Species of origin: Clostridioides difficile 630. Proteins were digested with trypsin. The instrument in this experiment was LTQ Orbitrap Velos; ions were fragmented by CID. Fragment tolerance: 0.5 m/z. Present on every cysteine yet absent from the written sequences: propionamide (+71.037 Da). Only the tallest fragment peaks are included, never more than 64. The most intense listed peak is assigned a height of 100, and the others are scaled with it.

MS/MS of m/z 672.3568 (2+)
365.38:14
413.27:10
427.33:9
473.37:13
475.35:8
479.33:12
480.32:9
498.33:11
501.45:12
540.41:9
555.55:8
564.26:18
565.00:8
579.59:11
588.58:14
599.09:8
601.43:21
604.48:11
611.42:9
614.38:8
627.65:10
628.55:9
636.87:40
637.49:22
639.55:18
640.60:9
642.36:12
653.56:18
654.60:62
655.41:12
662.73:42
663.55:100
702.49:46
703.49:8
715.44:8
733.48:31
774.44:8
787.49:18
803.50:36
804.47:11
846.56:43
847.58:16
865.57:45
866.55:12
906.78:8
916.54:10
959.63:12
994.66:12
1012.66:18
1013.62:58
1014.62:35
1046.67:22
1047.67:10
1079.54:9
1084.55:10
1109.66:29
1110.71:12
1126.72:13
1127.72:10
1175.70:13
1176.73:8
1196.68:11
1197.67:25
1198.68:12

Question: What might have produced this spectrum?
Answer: APESLIEEEKAK (99%)

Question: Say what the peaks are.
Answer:
| m/z | ion |
|---|---|
| 475.35 | y4+ |
| 498.33 | b5+ |
| 588.58 | y10++ |
| 604.48 | y5+ |
| 611.42 | b6+ |
| 636.87 | y11++ |
| 663.55 | precursor-H2O++ |
| 715.44 | y6-H2O+ |
| 733.48 | y6+ |
| 846.56 | y7+ |
| 847.58 | y7+ 13C |
| 959.63 | y8+ |
| 1046.67 | y9+ |
| 1047.67 | y9+ 13C |
| 1109.66 | b10-NH3+ |
| 1110.71 | b10-NH3+ 13C |
| 1126.72 | b10+ |
| 1127.72 | b10+ 13C |
| 1175.70 | y10+ |
| 1176.73 | y10+ 13C |
| 1197.67 | b11+ |
| 1198.68 | b11+ 13C |

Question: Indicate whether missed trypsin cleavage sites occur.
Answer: 1 found, after K10.

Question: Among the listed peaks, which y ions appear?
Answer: y4, y5, y6, y7, y8, y9, y10 and y11.

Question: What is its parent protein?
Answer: Valine--tRNA ligase (valS, Q180A1), residues 854 to 865.